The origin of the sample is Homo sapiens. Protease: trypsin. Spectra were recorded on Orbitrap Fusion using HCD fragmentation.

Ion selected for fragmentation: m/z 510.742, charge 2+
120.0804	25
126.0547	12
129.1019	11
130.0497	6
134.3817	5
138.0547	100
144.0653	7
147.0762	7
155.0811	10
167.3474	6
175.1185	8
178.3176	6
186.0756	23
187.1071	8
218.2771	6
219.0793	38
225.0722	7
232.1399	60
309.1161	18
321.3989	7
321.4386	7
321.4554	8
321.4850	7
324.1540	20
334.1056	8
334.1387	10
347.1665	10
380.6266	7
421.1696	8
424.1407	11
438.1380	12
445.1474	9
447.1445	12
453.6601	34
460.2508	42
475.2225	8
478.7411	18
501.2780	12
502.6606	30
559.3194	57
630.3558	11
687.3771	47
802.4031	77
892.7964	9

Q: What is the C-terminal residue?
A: R, that is, arginine.

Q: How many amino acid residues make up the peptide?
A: 10 amino acid residues.

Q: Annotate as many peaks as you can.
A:
m/z 175.1185: y1
m/z 232.1399: y2
m/z 347.1665: y3
m/z 460.2508: y4
m/z 559.3194: y5
m/z 630.3558: y6
m/z 687.3771: y7
m/z 802.4031: y8
m/z 475.2225: y9(2+)
m/z 219.0793: b2
m/z 334.1056: b3
m/z 155.0811: b2-CH4SO
m/z 478.7411: prec-CH4SO(2+)

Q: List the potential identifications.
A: AM[Oxidation]DGAVLDGR
Estimated probability: 99%

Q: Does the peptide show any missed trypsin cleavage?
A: It has none.

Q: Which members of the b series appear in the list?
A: b2 and b3.

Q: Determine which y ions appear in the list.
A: y1, y2, y3, y4, y5, y6, y7, y8 and y9.

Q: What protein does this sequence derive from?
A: Serine/arginine-rich splicing factor 2 (SRSF2, Q01130), residues 74 to 83.